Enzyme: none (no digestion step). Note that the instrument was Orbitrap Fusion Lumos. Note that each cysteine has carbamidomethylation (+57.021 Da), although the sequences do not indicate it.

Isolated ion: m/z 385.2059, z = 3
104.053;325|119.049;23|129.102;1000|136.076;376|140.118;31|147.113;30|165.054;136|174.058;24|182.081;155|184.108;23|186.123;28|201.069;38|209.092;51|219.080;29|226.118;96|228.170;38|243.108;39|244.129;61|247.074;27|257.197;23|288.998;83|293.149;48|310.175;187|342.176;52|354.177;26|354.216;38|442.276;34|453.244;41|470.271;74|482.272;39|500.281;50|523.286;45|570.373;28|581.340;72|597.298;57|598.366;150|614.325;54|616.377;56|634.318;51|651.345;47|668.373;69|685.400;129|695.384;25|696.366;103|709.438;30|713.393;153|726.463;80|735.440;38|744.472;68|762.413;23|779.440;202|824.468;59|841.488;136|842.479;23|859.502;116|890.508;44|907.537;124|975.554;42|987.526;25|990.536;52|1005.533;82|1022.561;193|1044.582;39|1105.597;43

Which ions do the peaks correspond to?
182.081 y1+ +Y, 310.175 y2+ +K, 523.286 y4+ +NV, 651.345 y5+ +Q, 779.440 y6+ +K, 907.537 y7+ +K, 1022.561 y8+ +D, 247.074 b2+ +MD, 293.149 y2-NH3+, 634.318 y5-NH3+, 762.413 y6-NH3+, 890.508 y7-NH3+, 1005.533 y8-NH3+, 219.080 a2+, 342.176 internal-QNV, 470.271 internal-KQNV, 500.281 internal-DKKQ, 104.053 imm(M), 136.076 imm(Y)

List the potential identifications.
1. MDKKQNVKY (prob. 99%)

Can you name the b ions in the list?
b2.

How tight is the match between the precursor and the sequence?
By calculation the m/z is 385.2060, which means an error of -0.2 ppm.

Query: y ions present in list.
y1, y2, y4, y5, y6, y7 and y8.

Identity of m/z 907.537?
m/z 907.537 = y7+; the last 7 residues (KKQNVKY), charge 1+.